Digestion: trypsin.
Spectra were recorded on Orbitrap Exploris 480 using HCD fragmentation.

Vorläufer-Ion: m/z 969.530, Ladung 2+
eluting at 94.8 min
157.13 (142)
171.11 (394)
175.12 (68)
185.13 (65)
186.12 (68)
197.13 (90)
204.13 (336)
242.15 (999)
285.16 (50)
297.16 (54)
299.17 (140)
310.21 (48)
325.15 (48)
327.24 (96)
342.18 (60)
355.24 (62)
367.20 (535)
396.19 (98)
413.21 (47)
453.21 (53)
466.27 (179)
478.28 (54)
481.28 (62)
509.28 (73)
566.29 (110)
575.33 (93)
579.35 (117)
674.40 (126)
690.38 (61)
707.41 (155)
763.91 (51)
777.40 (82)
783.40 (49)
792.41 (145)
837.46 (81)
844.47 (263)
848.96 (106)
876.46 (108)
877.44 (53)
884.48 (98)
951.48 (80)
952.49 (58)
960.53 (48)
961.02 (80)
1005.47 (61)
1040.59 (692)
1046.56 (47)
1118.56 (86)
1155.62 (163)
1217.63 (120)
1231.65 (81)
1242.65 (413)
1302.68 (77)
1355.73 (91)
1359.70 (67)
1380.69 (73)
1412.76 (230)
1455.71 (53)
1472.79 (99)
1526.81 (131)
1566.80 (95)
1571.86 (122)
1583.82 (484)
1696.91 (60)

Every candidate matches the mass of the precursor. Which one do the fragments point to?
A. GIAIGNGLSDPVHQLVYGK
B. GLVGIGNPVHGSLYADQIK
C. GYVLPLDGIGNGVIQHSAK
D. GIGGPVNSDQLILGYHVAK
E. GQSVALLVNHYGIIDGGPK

GIAIGNGLSDPVHQLVYGK, listed as A. Matching the b and y ions to the spectrum gives 25 for A, 3 for B, 0 for C, 4 for D and 0 for E.

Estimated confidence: 99%
Ions assigned:
157.13 → internal-IA-28
171.11 → b2
185.13 → internal-IA
186.12 → y2-18
197.13 → internal-PV
204.13 → y2
242.15 → b3
285.16 → internal-IGN
327.24 → a4
342.18 → internal-IGNG
355.24 → b4
367.20 → y3
466.27 → y4
478.28 → internal-VHQL
509.28 → b6-17
566.29 → b7-17
575.33 → internal-PVHQL
579.35 → y5
674.40 → internal-PVHQLV
690.38 → y6-17
707.41 → y6
763.91 → y14(2+)
792.41 → y15(2+)
844.47 → y7
848.96 → y16(2+)
884.48 → y17(2+)
960.53 → prec-18(2+)
961.02 → prec-17(2+)
1040.59 → y9
1155.62 → y10
1231.65 → b13
1242.65 → y11
1355.73 → y12
1359.70 → b14
1412.76 → y13
1472.79 → b15
1526.81 → y14
1566.80 → y15-17
1571.86 → b16
1583.82 → y15
1696.91 → y16